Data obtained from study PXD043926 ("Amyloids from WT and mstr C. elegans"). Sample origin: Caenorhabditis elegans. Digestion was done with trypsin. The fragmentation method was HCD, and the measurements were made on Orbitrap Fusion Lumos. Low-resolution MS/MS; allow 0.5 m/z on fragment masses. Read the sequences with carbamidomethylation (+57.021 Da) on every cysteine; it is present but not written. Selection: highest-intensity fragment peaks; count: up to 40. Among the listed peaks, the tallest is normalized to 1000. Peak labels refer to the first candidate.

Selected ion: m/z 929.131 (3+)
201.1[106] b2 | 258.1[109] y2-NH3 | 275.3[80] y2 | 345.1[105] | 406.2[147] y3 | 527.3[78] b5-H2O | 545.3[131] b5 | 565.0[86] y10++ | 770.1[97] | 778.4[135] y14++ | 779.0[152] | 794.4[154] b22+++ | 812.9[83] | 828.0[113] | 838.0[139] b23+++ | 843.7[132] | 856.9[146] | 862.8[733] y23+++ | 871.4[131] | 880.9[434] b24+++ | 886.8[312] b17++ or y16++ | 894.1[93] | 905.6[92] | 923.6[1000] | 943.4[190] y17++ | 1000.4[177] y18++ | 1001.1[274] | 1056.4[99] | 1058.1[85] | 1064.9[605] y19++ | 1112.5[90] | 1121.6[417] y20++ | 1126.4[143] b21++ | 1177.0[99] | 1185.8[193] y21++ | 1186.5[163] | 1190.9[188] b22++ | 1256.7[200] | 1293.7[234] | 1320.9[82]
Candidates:
  SLSQEIKDLTDQLGEGGRSVHEMQK, 99%
Mods: none; Formula: C115H193N35O43S; Calculated mass: 2784.3712 Da; Matched intensity: 57%; Backbone bonds with an ion: 12 of 24; Protein: Myosin-4 (unc-54, P02566); Residues: 1513-1537; Organism: Caenorhabditis elegans; Order not shown by the fragments: S1-L2, S3-Q4, L9-D11, Q12-E15, G16-H21